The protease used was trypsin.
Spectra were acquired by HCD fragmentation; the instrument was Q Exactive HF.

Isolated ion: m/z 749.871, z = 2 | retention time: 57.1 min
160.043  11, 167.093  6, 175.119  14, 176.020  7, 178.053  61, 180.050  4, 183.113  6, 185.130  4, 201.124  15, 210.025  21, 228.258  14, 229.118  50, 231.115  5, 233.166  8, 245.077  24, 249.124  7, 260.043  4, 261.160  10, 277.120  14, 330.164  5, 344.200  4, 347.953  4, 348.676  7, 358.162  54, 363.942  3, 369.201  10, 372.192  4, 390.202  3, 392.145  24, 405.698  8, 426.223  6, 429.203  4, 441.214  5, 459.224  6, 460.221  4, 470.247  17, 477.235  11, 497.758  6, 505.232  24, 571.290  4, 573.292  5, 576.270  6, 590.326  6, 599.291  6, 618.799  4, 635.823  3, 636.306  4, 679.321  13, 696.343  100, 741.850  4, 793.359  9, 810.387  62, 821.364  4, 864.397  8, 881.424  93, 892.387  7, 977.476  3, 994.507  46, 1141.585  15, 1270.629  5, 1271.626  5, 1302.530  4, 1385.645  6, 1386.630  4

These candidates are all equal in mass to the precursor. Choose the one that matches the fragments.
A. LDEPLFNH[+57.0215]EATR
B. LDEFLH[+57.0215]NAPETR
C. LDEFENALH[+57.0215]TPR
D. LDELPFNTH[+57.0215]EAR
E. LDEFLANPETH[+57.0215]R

E, i.e. LDEFLANPETH[+57.0215]R. In terms of matched b and y ions, the counts are 8 for A, 14 for B, 11 for C, 8 for D and 19 for E.

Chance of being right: 90%
Marked peaks: {"175.119": "y1", "369.201": "y2", "470.247": "y3", "599.291": "y4", "696.343": "y5", "810.387": "y6", "405.698": "y6++", "881.424": "y7", "441.214": "y7++", "994.507": "y8", "497.758": "y8++", "1141.585": "y9", "571.290": "y9++", "1270.629": "y10", "635.823": "y10++", "1385.645": "y11", "229.118": "b2", "358.162": "b3", "505.232": "b4", "679.321": "y5-NH3", "793.359": "y6-NH3", "864.397": "y7-NH3", "977.476": "y8-NH3", "201.124": "a2", "330.164": "a3", "477.235": "a4", "185.130": "int. LA", "233.166": "int. FL-CO", "245.077": "int. DE", "249.124": "int. EF-CO", "261.160": "int. FL", "277.120": "int. EF", "372.192": "int. EFL-H2O", "390.202": "int. EFL", "392.145": "int. DEF", "1271.626": "y10 M+1"}